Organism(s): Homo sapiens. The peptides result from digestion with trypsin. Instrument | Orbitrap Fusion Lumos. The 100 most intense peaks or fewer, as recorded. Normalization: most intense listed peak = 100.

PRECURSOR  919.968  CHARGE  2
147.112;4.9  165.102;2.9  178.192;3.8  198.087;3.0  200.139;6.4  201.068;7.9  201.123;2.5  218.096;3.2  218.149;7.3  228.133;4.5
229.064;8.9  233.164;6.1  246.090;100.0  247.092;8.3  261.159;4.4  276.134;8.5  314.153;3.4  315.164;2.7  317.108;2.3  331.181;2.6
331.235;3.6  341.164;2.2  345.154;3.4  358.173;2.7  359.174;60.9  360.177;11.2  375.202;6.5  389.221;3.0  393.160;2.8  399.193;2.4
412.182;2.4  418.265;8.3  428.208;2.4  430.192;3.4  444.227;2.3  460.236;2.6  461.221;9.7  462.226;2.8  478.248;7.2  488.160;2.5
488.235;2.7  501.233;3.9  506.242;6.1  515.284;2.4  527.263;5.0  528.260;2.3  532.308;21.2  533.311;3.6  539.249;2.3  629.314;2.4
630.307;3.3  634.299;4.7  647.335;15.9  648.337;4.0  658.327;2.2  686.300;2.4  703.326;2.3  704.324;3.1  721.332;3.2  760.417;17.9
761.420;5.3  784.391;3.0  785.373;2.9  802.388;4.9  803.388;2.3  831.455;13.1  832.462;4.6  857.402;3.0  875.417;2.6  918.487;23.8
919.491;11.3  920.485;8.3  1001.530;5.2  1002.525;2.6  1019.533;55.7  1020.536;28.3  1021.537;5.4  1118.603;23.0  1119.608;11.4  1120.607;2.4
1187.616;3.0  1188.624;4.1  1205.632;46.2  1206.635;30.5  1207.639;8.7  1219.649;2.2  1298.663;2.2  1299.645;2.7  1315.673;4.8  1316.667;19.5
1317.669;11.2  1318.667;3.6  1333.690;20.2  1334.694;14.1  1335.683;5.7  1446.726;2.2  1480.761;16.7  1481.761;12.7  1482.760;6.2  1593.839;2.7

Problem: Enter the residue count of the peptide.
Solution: It contains 17 residues.

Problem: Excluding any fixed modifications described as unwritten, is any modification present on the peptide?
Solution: No modifications to list.

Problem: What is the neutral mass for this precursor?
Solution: Take the m/z, subtract 1.00728, multiply what remains by 2, and you get 1837.921 Da.

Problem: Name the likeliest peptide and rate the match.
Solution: MNLFQSVTSALDNSLAK
Match probability: 99%

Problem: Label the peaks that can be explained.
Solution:
- y1, 147.112
- y2-H2O, 200.139
- y2-NH3, 201.123
- a2, 218.096
- y2, 218.149
- internal NL, 228.133
- b2-NH3, 229.064
- internal LF-CO, 233.164
- b2, 246.090
- b2 13C, 247.092
- internal LF, 261.159
- internal FQ, 276.134
- internal QSV, 315.164
- internal DNS, 317.108
- a3, 331.181
- y3, 331.235
- b3-H2O, 341.164
- b3, 359.174
- b3 13C, 360.177
- internal NLF, 375.202
- internal LFQ, 389.221
- y4, 418.265
- internal LDNS, 430.192
- a4, 478.248
- b4-H2O, 488.235
- b4, 506.242
- y5-NH3, 515.284
- y5, 532.308
- y5 13C, 533.311
- y6-NH3, 630.307
- b5, 634.299
- y6, 647.335
- y6 13C, 648.337
- b6-H2O, 703.326
- b6, 721.332
- y7, 760.417
- y7 13C, 761.420
- b7-H2O, 802.388
- b7-H2O 13C, 803.388
- y8, 831.455
- y8 13C, 832.462
- y10-H2O, 1001.530
- y10-H2O 13C, 1002.525
- y10, 1019.533
- y10 13C, 1020.536
- y10 13C2, 1021.537
- y11, 1118.603
- y11 13C, 1119.608
- y11 13C2, 1120.607
- y12-H2O, 1187.616
- y12-H2O 13C, 1188.624
- y12, 1205.632
- y12 13C, 1206.635
- y12 13C2, 1207.639
- y13-H2O, 1315.673
- y13-NH3, 1316.667
- y13-NH3 13C, 1317.669
- y13-NH3 13C2, 1318.667
- y13, 1333.690
- y13 13C, 1334.694
- y14, 1480.761
- y14 13C, 1481.761
- y14 13C2, 1482.760
- y15, 1593.839

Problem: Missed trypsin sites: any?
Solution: Zero.

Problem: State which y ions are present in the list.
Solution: y1, y2, y3, y4, y5, y6, y7, y8, y10, y11, y12, y13, y14 and y15.